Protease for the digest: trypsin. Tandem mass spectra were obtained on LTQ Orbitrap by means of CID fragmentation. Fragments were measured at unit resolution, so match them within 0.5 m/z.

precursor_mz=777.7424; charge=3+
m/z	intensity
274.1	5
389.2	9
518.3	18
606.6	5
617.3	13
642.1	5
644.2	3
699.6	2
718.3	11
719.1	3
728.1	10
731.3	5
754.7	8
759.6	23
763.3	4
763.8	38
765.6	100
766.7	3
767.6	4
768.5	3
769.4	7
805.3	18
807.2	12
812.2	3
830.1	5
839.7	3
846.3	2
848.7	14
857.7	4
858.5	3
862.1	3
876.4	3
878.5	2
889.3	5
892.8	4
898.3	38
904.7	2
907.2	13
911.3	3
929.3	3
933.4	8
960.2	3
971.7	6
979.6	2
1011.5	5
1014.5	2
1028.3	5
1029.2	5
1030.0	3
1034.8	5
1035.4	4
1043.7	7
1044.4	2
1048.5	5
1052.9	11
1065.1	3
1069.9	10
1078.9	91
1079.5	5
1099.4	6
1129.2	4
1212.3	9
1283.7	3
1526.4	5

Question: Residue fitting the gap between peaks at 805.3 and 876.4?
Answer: Between the peaks lies a gap of 71.1, matching alanine (A), for which the residue mass is 71.0.

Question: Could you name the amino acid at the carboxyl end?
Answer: It is arginine (R).

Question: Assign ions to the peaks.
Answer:
y2 274.1
y3 389.2
y4 518.3
y5 617.3
y6 718.3
y7 805.3
y8 876.4
y9 933.4
y10 1048.5
y22(2+) 1052.9
b7 644.2
b8 731.3
b10 929.3
b12 1099.4
b13 1212.3
b14 1283.7
b16(2+) 728.1
b17(2+) 763.8
b18(2+) 807.2
b20(2+) 907.2
b23(2+) 1078.9
b19-H2O(2+) 848.7
b20-H2O(2+) 898.3
b23-H2O(2+) 1069.9
y6+i 719.1

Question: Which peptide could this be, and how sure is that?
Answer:
- LLSDSGASVVVALADGASTVEDVR (confidence 0.99)

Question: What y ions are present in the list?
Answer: y2, y3, y4, y5, y6, y7, y8, y9, y10 and y22.